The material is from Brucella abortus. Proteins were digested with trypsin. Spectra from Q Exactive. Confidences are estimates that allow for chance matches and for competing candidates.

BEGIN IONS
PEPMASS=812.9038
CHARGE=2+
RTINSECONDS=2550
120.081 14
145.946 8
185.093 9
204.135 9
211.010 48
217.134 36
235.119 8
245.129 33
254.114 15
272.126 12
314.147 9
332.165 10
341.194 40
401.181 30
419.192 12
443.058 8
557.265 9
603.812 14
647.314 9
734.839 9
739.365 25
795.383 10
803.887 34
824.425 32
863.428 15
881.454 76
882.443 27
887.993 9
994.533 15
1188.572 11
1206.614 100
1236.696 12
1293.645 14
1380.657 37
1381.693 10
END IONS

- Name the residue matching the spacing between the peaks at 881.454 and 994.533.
  Between the peaks lies a gap of 113.079, matching leucine or isoleucine (L/I), for which the residue mass is 113.084.

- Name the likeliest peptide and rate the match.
  FPSSPDIGPGLTDHGK, probability 0.99

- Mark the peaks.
  F immonium 120.08
int PS 185.09
y2 204.14
a2 217.13
b2 245.13
int PSS-18 254.11
int PSS 272.13
b3-18 314.15
b3 332.17
y3 341.19
b4-18 401.18
b4 419.19
y5 557.27
y12^2 603.81
y13^2 647.31
y15^2 739.37
prec-18^2 803.89
y8 824.43
y9-18 863.43
y9 881.45
y10 994.53
y12 1206.61
y13 1293.65
y14 1380.66

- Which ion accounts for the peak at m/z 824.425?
  Peak m/z 824.425 -> y8: the last 8 residues (PGLTDHGK), charge 1+.